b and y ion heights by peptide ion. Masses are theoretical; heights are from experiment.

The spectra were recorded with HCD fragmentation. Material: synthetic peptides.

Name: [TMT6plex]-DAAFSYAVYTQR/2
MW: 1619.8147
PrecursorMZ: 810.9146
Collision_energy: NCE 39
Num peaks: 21
175.119 71 y1
303.178 14 y2
345.197 100 b1
404.225 12 y3
416.234 66 b2
487.271 71 b3
567.289 16 y4
634.340 46 b4
666.357 11 y5
721.372 61 b5
737.394 18 y6
884.435 45 b6
900.457 14 y7
955.472 91 b7
987.489 27 y8
1054.541 36 b8
1134.558 25 y9
1205.595 25 y10
1217.604 7 b9
1276.632 61 y11
1318.652 2 b10

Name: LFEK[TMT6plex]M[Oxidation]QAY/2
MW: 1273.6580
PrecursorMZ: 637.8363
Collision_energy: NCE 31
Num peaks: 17
182.081 42 y1
253.118 17 y2
261.160 70 b2
374.234 29 b4++
381.177 6 y3
390.202 11 b3
447.751 14 b5++
511.781 18 b6++
528.212 10 y4
547.299 28 b7++
581.294 6 y7++
747.460 100 b4
885.470 47 y5
894.496 36 b5
1014.513 73 y6
1022.554 10 b6
1161.581 8 y7

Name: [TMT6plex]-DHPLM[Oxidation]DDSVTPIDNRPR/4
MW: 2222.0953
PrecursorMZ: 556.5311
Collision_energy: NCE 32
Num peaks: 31
175.119 5 y1
241.632 5 b2++
271.662 51 y4++
290.158 8 b3++
329.175 4 y5++
345.197 16 b1
346.700 14 b4++
420.218 11 b5++
434.243 14 y7++
477.731 4 b6++
482.256 100 b2
484.767 9 y8++
511.244 1 y13+++
534.301 6 y9++
542.316 14 y4
577.817 31 y10++
578.761 7 b8++
581.289 24 y15+++
628.295 1 b9++
635.331 24 y11++
657.343 5 y5
678.819 2 b10++
692.393 5 b4
692.844 27 y12++
766.362 34 y13++
770.427 1 y6
822.904 7 y14++
839.428 2 b5
841.401 2 b13++
867.480 6 y7
968.527 1 y8

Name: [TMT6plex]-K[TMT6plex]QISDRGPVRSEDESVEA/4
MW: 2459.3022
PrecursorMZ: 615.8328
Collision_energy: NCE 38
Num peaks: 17
219.098 7 y2
294.218 4 b1++
318.166 1 y3
358.247 5 b2++
396.248 9 b6+++
414.789 3 b3++
515.818 27 b5++
532.663 4 b10+++
587.428 1 b1
604.688 7 b12+++
643.030 65 b13+++
686.044 38 b14+++
715.055 100 b15+++
715.847 5 y13++
748.078 26 b16+++
791.092 21 b17+++
1030.630 8 b5

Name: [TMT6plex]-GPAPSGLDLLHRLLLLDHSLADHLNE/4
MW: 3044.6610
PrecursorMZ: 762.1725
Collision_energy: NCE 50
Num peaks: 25
148.060 5 y1
262.103 8 y2
287.192 47 b1
384.244 13 b2
455.282 100 b3
481.947 3 b12+++
497.260 2 y13+++
552.334 3 b4
639.366 12 b5
644.367 3 b11++
696.388 33 b6
716.755 1 b18+++
722.417 12 b12++
778.959 6 b13++
809.472 4 b7
835.501 7 b14++
892.043 5 b15++
924.499 51 b8
948.585 3 b16++
1006.099 14 b17++
1037.583 12 b9
1150.667 11 b10
1287.726 3 b11
1556.911 4 b13
1783.079 2 b15

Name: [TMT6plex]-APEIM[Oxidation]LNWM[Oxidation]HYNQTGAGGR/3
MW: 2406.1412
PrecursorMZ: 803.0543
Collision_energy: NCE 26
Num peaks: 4
301.207 50 b1
530.750 50 y10++
923.433 100 y9
1060.492 50 y10

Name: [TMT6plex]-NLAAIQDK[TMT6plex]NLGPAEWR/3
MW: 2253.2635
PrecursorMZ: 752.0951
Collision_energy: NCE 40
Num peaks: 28
175.119 70 y1
344.213 86 b1
361.198 100 y2
457.297 56 b2
490.241 5 y3
528.334 69 b3
599.371 75 b4
650.372 44 y9++
656.903 12 b8++
658.331 17 y5
707.886 4 y10++
712.456 26 b5
713.925 30 b9++
715.352 36 y6
770.467 10 b10++
771.915 4 y11++
798.977 19 b11++
828.436 27 y7
840.514 10 b6
863.976 9 y13++
883.022 7 b13++
899.494 13 y14++
942.479 16 y8
947.544 10 b14++
955.541 33 b7
956.036 6 y15++
1299.737 6 y9
1542.823 4 y11

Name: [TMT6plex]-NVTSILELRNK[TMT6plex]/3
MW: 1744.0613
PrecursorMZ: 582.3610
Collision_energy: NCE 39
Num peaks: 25
323.714 3 y3++
344.213 21 b1
376.276 14 y1
380.256 100 y4++
443.282 13 b2
444.777 2 y5++
490.319 25 y2
501.319 2 y6++
544.329 9 b3
557.861 2 y7++
601.377 6 y8++
628.382 8 b9++
631.361 26 b4
646.420 1 y3
651.901 13 y9++
685.404 4 b10++
701.435 11 y10++
744.445 23 b5
759.504 3 y4
857.529 9 b6
888.546 2 y5
986.572 13 b7
1001.630 3 y6
1201.747 2 y8
1302.794 1 y9

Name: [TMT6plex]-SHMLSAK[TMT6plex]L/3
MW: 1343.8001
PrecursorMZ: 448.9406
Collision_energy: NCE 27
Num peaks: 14
132.102 3 y1
227.634 16 b2++
293.154 55 b3++
317.202 2 b1
349.696 32 b4++
393.212 20 b5++
428.731 4 b6++
454.261 87 b2
489.360 33 y2
560.397 27 y3
585.302 43 b3
647.429 100 y4
698.386 3 b4
760.513 21 y5

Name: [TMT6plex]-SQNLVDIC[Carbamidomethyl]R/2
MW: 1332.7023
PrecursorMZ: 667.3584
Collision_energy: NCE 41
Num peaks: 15
175.119 56 y1
317.202 23 b1
335.150 14 y2
445.261 22 b2
448.234 100 y3
559.304 67 b3
563.261 10 y4
662.329 6 y5
672.388 40 b4
771.456 13 b5
775.413 7 y6
886.483 73 b6
889.456 8 y7
999.567 3 b7
1017.515 5 y8

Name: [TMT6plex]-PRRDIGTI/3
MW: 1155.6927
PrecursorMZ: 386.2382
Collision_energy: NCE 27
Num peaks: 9
132.102 46 y1
233.150 19 y2
290.171 6 y3
320.216 6 b3++
377.730 100 b4++
403.255 7 y4
434.272 4 b5++
462.782 29 b6++
513.306 36 b7++